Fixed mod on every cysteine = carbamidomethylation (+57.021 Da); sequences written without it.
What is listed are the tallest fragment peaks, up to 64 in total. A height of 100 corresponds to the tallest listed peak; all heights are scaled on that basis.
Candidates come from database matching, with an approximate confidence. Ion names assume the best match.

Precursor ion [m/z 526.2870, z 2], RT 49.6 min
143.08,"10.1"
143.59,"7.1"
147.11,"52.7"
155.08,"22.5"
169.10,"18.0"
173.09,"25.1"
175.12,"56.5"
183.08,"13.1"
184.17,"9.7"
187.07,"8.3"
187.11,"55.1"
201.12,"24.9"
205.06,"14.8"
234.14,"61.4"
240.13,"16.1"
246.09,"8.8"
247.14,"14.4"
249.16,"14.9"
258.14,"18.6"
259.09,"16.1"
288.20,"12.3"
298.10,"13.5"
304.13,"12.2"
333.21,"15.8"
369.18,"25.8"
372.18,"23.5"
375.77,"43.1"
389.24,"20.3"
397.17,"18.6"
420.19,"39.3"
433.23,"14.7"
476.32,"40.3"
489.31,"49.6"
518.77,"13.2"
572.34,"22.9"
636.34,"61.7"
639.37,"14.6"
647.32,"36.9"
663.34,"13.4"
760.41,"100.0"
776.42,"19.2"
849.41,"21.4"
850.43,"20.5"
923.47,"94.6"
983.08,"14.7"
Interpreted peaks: y1 +K at 147.11, y3 +IE at 389.24, y5 +EE at 647.32, y6 +I at 760.41, y7 +Y at 923.47, b5 at 663.34, b6 +I at 776.42, y2-18 at 258.14, internal IEE at 372.18
Possible identities:
- KYIEEIEK (confidence 99%)
Monoisotopic mass: 1050.5597 Da
Precursor mass error: -0.3 ppm
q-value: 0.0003
Measured neutral mass: 1050.559 Da
Stretches of unproven order: none

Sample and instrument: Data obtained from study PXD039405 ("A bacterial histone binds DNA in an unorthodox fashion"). The study tests whether the histone-fold protein Bd0055 is an abundant chromatin component in the predatory bacterium Bdellovibrio bacteriovorus. Label-free proteomics was done on whole cell extracts of attack-phase cells and on sucrose-gradient fractions (soluble top fraction versus nucleoid fraction) to measure protein abundance and nucleoid enrichment. This deposit holds whole cell extract runs and top-fraction runs, each in duplicate. Experimental condition: organism: Bdellovibrio bacteriovorus; material: cells; extract: whole cell extract; method: Q Exactive, HCD, 120 min gradient. The digesting enzyme was trypsin. Spectra were acquired by HCD fragmentation.